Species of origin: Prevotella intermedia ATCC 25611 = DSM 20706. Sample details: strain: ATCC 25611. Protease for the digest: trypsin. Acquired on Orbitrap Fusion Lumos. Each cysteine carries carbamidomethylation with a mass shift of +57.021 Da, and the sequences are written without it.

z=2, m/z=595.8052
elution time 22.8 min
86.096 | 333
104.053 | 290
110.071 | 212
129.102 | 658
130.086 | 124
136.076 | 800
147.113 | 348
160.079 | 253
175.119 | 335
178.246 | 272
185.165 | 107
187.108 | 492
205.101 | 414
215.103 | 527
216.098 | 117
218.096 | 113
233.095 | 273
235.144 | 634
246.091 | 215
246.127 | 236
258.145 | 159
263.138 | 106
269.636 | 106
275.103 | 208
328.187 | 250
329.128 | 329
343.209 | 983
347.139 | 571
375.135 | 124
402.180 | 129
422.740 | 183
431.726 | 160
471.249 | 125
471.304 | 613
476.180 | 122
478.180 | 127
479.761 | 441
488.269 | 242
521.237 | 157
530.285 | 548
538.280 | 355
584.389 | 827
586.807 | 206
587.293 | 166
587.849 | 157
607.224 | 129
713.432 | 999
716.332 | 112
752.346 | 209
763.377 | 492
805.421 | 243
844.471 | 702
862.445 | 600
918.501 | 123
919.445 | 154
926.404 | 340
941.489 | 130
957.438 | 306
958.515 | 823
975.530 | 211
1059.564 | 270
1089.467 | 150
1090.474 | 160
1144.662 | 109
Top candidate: MTNMELKPAR
ID confidence: firm
Lower-ranked matches: -
Molecular formula: C49H87N15O15S2 | Calculated monoisotopic mass: 1189.5947 Da | Explained intensity: 50%
Interpreted peaks: y1 +R (175.119) | y3 +PA (343.209) | y4 +K (471.304) | y5 +L (584.389) | y6 +E (713.432) | y7 +M (844.471) | y7++ (422.740) | y8 +N (958.515) | y8++ (479.761) | y9 +T (1059.564) | y9++ (530.285) | b2 +MT (233.095) | b3 +N (347.139) | b4 +M (478.180) | b5 +E (607.224) | y8-NH3 (941.489) | y8-NH3++ (471.249) | b3-H2O (329.128) | a2 (205.101) | parent-NH3++ (587.293) | internal TN (216.098) | internal NM-CO (218.096) | internal NM (246.091) | internal NME (375.135) | internal TNME (476.180) | imm L/I (86.096) | imm M (104.053)